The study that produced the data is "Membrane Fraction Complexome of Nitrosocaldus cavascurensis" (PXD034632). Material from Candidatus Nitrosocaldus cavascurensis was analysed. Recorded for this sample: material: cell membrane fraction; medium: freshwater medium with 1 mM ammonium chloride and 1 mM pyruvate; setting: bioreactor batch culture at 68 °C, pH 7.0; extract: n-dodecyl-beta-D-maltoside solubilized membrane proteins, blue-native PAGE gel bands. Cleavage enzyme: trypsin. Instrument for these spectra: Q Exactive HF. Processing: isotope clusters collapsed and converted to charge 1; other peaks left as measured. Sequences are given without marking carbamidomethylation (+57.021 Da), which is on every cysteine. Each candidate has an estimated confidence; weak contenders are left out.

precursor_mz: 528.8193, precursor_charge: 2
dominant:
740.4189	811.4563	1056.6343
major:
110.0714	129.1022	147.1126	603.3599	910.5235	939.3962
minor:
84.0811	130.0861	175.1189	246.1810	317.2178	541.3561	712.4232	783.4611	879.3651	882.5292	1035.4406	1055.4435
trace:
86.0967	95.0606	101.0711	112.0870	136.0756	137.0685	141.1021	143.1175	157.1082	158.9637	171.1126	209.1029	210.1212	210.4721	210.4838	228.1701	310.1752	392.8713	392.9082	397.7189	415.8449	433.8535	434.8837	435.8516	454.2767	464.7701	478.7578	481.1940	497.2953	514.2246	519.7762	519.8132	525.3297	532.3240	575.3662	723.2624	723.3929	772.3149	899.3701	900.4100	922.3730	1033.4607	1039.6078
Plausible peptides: {"RIVYAHAVK": 0.99}
Elemental formula: C49H81N15O11; Monoisotopic mass: 1055.6240 Da; Intensity explained: 78%; Cleavages seen: 5 of 8; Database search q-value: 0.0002; Source protein: ABC-type dipeptide/oligopeptide/nickel transport system, permease component (NCAV_1567, A0A2K5ASW4); Protein positions: 260-268; Measured neutral mass: 1055.624 Da; Stretches of unproven order: R1-Y4
Labelled peaks: {"y1": 147.1126, "y2": 246.1810, "y3": 317.2178, "y4": 454.2767, "b4": 532.3240, "b5": 603.3599, "b6": 740.4189, "b7": 811.4563, "b8": 910.5235, "y1-H2O": 129.1022, "y1-NH3": 130.0861, "y2-H2O": 228.1701, "b6-NH3": 723.3929, "b7-NH3²⁺": 397.7189, "a5": 575.3662, "a6": 712.4232, "a7": 783.4611, "a8": 882.5292, "parent-H2O²⁺": 519.8132, "parent": 1056.6343, "internal AV-CO": 143.1175, "internal AV": 171.1126, "internal AH": 209.1029, "immonium K-NH3": 84.0811, "immonium L/I": 86.0967, "immonium H": 110.0714, "immonium R-NH3": 112.0870, "immonium Y": 136.0756}